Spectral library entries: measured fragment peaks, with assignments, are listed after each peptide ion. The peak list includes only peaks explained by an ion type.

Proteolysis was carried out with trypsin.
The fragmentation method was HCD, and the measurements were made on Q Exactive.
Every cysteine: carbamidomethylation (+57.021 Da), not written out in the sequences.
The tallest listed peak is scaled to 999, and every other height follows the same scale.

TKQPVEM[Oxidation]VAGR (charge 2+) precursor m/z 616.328
m/z 101.0713 h 113 id immonium Q
m/z 129.0662 h 41 id int AG
m/z 175.1186 h 125 id y1
m/z 212.1390 h 130 id b2-H2O
m/z 229.1187 h 24 id int VE
m/z 230.1495 h 562 id b2
m/z 232.1404 h 49 id y2
m/z 303.1776 h 60 id y3
m/z 340.1974 h 191 id b3-H2O
m/z 358.2076 h 735 id b3
m/z 437.7265 h 61 id y8++
m/z 492.7485 h 234 id y9-H2O++
m/z 501.7583 h 51 id y9++
m/z 549.2824 h 47 id y5
m/z 565.8068 h 42 id y10++
m/z 678.3275 h 56 id y6
m/z 777.3901 h 24 id y7
m/z 810.4454 h 412 id y8-CH4SO
m/z 874.4435 h 999 id y8
m/z 985.4722 h 59 id y9-NH3
m/z 1002.5013 h 203 id y9
ID confidence: 99%

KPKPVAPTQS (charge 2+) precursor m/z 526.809
m/z 84.0449 h 231 id immonium Q-NH3
m/z 84.0813 h 664 id immonium K-NH3
m/z 101.0712 h 514 id immonium Q
m/z 106.0501 h 124 id y1
m/z 216.0975 h 379 id y2-H2O
m/z 217.0814 h 441 id y2-NH3
m/z 226.1544 h 408 id b2
m/z 234.1079 h 439 id y2
m/z 309.1549 h 174 id int PTQ-H2O
m/z 327.1653 h 142 id int PTQ
m/z 354.2484 h 189 id b3
m/z 359.7327 h 179 id b7++
m/z 401.2536 h 119 id b8-H2O++
m/z 410.2598 h 249 id b8++
m/z 415.1826 h 71 id y4-NH3
m/z 432.2079 h 449 id y4
m/z 465.2847 h 278 id b9-H2O++
m/z 465.7756 h 226 id b9-NH3++
m/z 474.2878 h 450 id b9++
m/z 503.2451 h 123 id y5
m/z 517.8029 h 197 id prec-H2O++
m/z 518.3069 h 237 id prec-H2O++ M+1
m/z 550.3687 h 187 id b5
m/z 621.4066 h 999 id b6
m/z 699.3658 h 121 id y7
m/z 801.4984 h 292 id b8-H2O
m/z 819.5021 h 396 id b8
m/z 924.5117 h 133 id y9
ID confidence: 99%

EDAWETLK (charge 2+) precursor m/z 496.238
m/z 74.0607 h 43 id immonium T
m/z 84.0449 h 114 id immonium E-H2O
m/z 84.0814 h 85 id immonium K-NH3
m/z 86.0970 h 999 id immonium L/I
m/z 102.0553 h 133 id a1
m/z 129.1022 h 210 id y1-H2O
m/z 130.0860 h 51 id y1-NH3
m/z 147.1126 h 132 id y1
m/z 159.0913 h 176 id immonium W
m/z 217.0814 h 55 id a2
m/z 227.0665 h 36 id b2-H2O
m/z 260.1970 h 36 id y2
m/z 361.2447 h 76 id y3
m/z 472.2804 h 40 id y4-H2O
m/z 490.2869 h 134 id y4
m/z 676.3645 h 79 id y5
m/z 747.4065 h 53 id y6
ID confidence: 99%

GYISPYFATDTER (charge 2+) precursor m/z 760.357
m/z 136.0755 h 156 id immonium Y
m/z 157.0970 h 39 id int SP-CO
m/z 173.1283 h 32 id int IS-CO
m/z 175.1185 h 46 id y1
m/z 185.0914 h 39 id int SP
m/z 193.0969 h 284 id a2
m/z 201.1231 h 219 id int IS
m/z 221.0917 h 356 id b2
m/z 233.1281 h 107 id int PY-CO
m/z 261.1232 h 108 id int PY
m/z 283.1436 h 21 id int YF-CO
m/z 311.1399 h 20 id int YF
m/z 334.1754 h 230 id b3
m/z 348.1546 h 52 id int SPY
m/z 364.1885 h 19 id int YIS
m/z 403.1955 h 47 id b4-H2O
m/z 405.2105 h 111 id y3
m/z 408.1923 h 35 id int PYF
m/z 421.2072 h 188 id b4
m/z 479.2297 h 24 id int PYFA
m/z 495.2253 h 24 id int SPYF
m/z 501.7283 h 16 id y8++
m/z 520.2360 h 42 id y4
m/z 550.2559 h 209 id y9++
m/z 593.7703 h 75 id y10++
m/z 621.2831 h 128 id y5
m/z 641.3120 h 16 id y11-H2O++
m/z 692.3199 h 269 id y6
m/z 839.3870 h 340 id y7
m/z 1002.4512 h 183 id y8
m/z 1081.4847 h 18 id y9-H2O
m/z 1099.5038 h 999 id y9
m/z 1168.5232 h 29 id y10-H2O
m/z 1186.5353 h 522 id y10
m/z 1299.6240 h 73 id y11
ID confidence: 99%